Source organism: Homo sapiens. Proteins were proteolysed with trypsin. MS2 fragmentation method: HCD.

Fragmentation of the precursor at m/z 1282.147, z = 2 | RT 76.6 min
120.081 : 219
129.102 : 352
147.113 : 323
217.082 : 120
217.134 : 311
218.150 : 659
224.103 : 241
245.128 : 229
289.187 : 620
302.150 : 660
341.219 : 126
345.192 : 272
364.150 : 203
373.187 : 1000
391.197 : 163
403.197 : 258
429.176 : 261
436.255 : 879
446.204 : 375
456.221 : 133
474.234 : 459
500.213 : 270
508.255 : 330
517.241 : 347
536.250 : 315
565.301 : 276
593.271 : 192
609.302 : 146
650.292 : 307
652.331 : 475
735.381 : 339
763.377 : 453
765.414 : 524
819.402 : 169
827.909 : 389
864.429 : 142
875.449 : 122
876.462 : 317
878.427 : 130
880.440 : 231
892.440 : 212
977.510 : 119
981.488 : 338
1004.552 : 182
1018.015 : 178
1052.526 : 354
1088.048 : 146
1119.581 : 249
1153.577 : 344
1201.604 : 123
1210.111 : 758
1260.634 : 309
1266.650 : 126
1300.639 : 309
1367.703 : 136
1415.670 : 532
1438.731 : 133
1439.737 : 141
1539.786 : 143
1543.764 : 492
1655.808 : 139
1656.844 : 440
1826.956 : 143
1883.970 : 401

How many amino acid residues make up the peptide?
Residue count: 24.

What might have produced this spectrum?
[Carbamyl]-TPFGAYGGLLKDFTATDLSEFAAK (99%)

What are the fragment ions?
373.187 is int. PFGA; 436.255 is y4; 1210.111 is y23²⁺; 302.150 is int. PFG; 218.150 is y2; 289.187 is y3; 1415.670 is y13; 765.414 is y7; 1543.764 is y14; 652.331 is y6; 763.377 is y14-H2O²⁺; 1656.844 is y15; 1883.970 is y18; 446.204 is b4; 1052.526 is y10; 129.102 is y1-H2O; 517.241 is b5; 1153.577 is y11; 981.488 is y9; 147.113 is y1; 876.462 is y16-H2O²⁺; 536.250 is int. PFGAY; 217.134 is int. PF-CO; 1300.639 is y12; 565.301 is y5; 224.103 is b2-H2O; 880.440 is y8; 245.128 is int. PF; 120.081 is imm(F); 364.150 is int. DFT; 593.271 is int. PFGAYG; 391.197 is int. KDF; 1088.048 is y21²⁺; 1826.956 is y17; 341.219 is int. GGLL; 1201.604 is y23-NH3²⁺; 217.082 is int. TD

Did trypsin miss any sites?
Total missed: 1 (after K11).

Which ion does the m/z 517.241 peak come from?
m/z 517.241 is due to b5, that is, the first 5 residues (TPFGA), charge 1+.

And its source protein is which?
3-ketoacyl-CoA thiolase, mitochondrial (ACAA2, P42765), residues 15 to 38.

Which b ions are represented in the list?
b4 and b5.